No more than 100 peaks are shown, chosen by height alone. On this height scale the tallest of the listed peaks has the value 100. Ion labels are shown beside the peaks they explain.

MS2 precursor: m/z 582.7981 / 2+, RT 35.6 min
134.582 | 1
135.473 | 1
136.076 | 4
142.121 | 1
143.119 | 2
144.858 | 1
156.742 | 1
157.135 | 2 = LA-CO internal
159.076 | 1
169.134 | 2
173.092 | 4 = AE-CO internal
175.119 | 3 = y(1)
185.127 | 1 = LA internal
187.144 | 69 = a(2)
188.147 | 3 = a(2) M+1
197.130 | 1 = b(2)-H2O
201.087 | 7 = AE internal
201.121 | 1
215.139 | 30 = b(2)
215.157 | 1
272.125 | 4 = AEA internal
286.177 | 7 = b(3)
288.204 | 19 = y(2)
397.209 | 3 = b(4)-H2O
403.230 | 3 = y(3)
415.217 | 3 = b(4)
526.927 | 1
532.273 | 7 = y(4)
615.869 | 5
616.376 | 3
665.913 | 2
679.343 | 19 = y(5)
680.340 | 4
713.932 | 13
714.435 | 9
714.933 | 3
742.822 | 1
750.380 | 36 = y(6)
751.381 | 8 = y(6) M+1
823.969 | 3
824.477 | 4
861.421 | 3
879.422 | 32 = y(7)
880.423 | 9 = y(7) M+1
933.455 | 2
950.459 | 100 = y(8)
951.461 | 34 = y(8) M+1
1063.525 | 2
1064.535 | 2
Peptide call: TLAEAFQ(deam)DLR [0.99]
Elemental formula: C51H81N13O18; Mass error: -0.5 ppm; Matched intensity: 85%; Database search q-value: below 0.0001; From protein: DUF262 domain-containing protein (FEAC_28740, A0A0D8FQI6); Species: Ferrimicrobium acidiphilum; Observed mass: 1163.582 Da; Order taken from the database: T1-L2

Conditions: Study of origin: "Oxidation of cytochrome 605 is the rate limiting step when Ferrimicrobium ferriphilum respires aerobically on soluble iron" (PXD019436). The sample was sourced from Ferrimicrobium acidiphilum DSM 19497. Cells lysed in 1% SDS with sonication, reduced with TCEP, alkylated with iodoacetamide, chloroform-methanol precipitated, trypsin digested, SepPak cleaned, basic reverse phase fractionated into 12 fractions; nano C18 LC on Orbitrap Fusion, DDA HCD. Experimental condition: strain: DSM 19497; material: cells. Proteins were subjected to digestion with trypsin. Note that the data were acquired on Orbitrap Fusion with HCD fragmentation.